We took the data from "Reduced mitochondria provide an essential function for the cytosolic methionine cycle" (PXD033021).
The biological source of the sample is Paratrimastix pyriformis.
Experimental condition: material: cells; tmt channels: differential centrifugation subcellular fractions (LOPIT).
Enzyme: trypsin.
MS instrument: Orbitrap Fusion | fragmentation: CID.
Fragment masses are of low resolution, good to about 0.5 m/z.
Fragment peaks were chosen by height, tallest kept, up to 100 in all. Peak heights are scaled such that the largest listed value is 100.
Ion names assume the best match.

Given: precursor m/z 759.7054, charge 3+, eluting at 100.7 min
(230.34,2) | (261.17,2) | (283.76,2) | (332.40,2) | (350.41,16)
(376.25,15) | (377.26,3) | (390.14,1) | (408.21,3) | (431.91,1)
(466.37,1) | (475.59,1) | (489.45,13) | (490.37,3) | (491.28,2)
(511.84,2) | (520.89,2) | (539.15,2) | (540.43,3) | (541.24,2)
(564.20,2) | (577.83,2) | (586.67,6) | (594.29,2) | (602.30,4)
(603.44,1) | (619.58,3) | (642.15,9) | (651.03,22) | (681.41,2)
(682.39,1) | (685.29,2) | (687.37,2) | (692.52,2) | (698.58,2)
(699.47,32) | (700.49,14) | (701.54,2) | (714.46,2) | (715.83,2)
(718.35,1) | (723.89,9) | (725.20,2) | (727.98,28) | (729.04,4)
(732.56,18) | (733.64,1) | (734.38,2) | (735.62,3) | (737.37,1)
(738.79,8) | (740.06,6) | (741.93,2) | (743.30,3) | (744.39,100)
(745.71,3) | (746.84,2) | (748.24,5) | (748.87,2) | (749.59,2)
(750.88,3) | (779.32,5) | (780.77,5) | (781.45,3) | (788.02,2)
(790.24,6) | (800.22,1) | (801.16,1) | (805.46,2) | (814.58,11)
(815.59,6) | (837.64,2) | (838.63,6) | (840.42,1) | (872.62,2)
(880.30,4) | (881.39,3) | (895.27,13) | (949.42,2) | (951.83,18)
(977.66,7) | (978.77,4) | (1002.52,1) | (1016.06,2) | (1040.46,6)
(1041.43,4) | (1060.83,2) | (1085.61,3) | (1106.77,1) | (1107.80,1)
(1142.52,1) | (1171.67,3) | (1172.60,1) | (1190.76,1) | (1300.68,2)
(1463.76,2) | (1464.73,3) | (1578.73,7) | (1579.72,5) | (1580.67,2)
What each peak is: y1 376.25 | y2 489.45 | y3 602.30 | y4++ 350.41 | y5 814.58 | y6 977.66 | y8++ 619.58 | b3 564.20 | b5 779.32 | b6 880.30 | b7 1040.46 | b7++ 520.89 | b8 1171.67 | b9 1300.68 | b9++ 651.03 | b10++ 732.56 | b11 1578.73 | b12++ 838.63 | b13++ 895.27 | b14++ 951.83 | y4 or y9++ 699.47 | y1 M+1 377.26 | y2 M+1 490.37 | y3 M+1 603.44 | y5 M+1 815.59 | b6 M+1 881.39 | y6 M+1 978.77 | b7 M+1 1041.43 | b8 M+1 1172.60 | b11 M+1 1579.72
Peptide: [TMT6plex]-C[Carbamidomethyl]SSSQTC[Carbamidomethyl]MEYDPILK[TMT6plex] [99%]
Elemental formula: C90[13C]8H159N21[15N]2O32S3
Precursor mass error: +2.2 ppm
Backbone bonds with an ion: 11 of 14
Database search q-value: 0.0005
Organism: Paratrimastix pyriformis
Measured neutral mass: 2276.094 Da
Termini: one end was not made by the enzyme
Stretches of unproven order: C1-S3, S4-Q5